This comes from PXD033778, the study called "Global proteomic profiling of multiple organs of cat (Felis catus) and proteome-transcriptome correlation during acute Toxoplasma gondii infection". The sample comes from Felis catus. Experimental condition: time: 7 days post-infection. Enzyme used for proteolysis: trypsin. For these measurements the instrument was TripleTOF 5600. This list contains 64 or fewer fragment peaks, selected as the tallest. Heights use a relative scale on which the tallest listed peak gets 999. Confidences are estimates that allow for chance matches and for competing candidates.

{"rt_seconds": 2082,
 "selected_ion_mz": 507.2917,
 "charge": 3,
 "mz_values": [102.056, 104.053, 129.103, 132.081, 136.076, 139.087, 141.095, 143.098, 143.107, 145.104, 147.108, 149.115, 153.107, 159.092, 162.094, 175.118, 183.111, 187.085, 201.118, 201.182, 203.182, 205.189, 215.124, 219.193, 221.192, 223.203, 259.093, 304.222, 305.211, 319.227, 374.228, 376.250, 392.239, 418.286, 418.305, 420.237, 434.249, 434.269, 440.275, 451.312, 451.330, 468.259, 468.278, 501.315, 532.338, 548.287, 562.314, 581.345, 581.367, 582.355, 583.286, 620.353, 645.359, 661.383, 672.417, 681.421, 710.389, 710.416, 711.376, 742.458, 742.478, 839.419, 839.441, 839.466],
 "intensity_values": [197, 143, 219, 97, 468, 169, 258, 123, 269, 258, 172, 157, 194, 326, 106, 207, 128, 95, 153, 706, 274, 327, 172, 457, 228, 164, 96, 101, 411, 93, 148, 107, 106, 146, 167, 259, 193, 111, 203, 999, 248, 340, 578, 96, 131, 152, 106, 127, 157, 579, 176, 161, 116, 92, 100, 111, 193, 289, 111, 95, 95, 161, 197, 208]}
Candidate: [+304.2054]-YLEEVMK[+304.2054]
Certainty: 99%
Modified residues: an iTRAQ 8-plex tag on the N-terminus and an iTRAQ 8-plex tag on K7; Error: -2.9 ppm; Intensity explained: 31%; Bond coverage: 6 of 6; Order not fixed by the main ion series: none
Assigned peaks: y1 451.312 | y2 582.355 | b1 468.278 | Y immonium 136.076 | tag ion 305.211 | a1 440.275 | E immonium 102.056 | b4 839.441 | b3 710.389 | b2 581.367 | M immonium 104.053 | y3 681.421